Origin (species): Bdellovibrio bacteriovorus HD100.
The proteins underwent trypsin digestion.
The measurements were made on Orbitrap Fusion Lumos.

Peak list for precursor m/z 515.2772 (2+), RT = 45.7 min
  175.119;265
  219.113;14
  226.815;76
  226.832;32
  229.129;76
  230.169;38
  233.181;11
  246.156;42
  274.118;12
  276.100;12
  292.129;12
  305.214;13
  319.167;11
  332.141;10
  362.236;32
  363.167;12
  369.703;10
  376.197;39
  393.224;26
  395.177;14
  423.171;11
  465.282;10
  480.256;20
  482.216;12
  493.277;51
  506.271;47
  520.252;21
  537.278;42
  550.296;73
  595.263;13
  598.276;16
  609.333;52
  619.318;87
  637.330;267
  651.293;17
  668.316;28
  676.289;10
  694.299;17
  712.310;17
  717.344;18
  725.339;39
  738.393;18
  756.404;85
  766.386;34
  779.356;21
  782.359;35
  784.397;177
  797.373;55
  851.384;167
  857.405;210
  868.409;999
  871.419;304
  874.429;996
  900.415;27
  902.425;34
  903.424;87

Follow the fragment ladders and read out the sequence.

Neutral precursor mass: 1028.540 Da, from m/z 515.2772 at charge 2+.

The y ladder begins at 19.018 (water plus a proton) and is read from the C-terminus:
y1 175.119: +156.101 = R
y2 246.156: +71.037 = A
y3 393.224: +147.068 = F
y4 480.256: +87.032 = S
y5 537.278: +57.022 = G
y6 668.316: +131.038 = M
Going from the last y ion to the whole peptide (MH+): 361.23 = G with the terminal +304.21

From the N-terminus, the b series, with one proton (1.007) as its origin:
b1 362.236: +361.229 = G with the terminal +304.21
b2 493.277: +131.041 = M
b3 550.296: +57.019 = G
b4 637.330: +87.034 = S
b5 784.397: +147.067 = F
From the end of the b ladder to the whole peptide (MH+, less water): 227.14 = tentatively A + R, or L/I + N, or Q + V, order unknown

We match the spectrum to [TMTpro]-GMGSFAR, calculated mass 1028.540 Da.

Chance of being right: 99%
Marked peaks:
b(4)	637.330
y(1)	175.119
b(5)	784.397
b(4)-H2O	619.318
a(5)	756.404
y(2)-NH3	229.129
b(3)	550.296
a(4)	609.333
b(2)	493.277
prec-H2O++	506.271
y(2)	246.156
y(5)	537.278
y(3)-NH3	376.197
b(5)-H2O	766.386
b(1)	362.236
y(6)	668.316
y(3)	393.224
y(5)-NH3	520.252
y(4)	480.256
y(6)-NH3	651.293
intact tag	305.214
int. GSFA	363.167
int. MGS	276.100
int. GSF-H2O	274.118
int. GSF	292.129
int. MGSF	423.171
a(2)	465.282